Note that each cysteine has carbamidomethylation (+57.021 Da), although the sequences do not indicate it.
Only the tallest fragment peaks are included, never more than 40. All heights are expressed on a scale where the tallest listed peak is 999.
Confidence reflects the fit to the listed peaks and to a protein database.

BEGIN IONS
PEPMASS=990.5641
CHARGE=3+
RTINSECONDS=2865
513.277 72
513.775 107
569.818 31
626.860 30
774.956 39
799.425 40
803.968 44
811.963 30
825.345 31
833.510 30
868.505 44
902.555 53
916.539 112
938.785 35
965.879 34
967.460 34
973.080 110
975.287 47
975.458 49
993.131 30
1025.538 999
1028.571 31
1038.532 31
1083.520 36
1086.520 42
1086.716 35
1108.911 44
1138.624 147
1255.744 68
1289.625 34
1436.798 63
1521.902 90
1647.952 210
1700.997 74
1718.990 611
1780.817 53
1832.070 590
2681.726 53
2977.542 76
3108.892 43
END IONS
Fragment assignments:
y9: 1025.538
y9++: 513.277
y10 +I: 1138.624
y10++: 569.818
b15: 1647.952
b16 +A: 1718.990
b17 +L: 1832.070
b17++: 916.539
b18++ +I: 973.080
b16-H2O: 1700.997
First choice: VHANPLLIDVVTYLVALIPEPSAQQLR
Confidence: weak, 60%
Other possibilities: none found

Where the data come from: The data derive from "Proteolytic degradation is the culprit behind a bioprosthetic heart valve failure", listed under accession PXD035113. The sample was obtained from Homo sapiens. Protease for the digest: trypsin. Tandem mass spectra were obtained on maXis.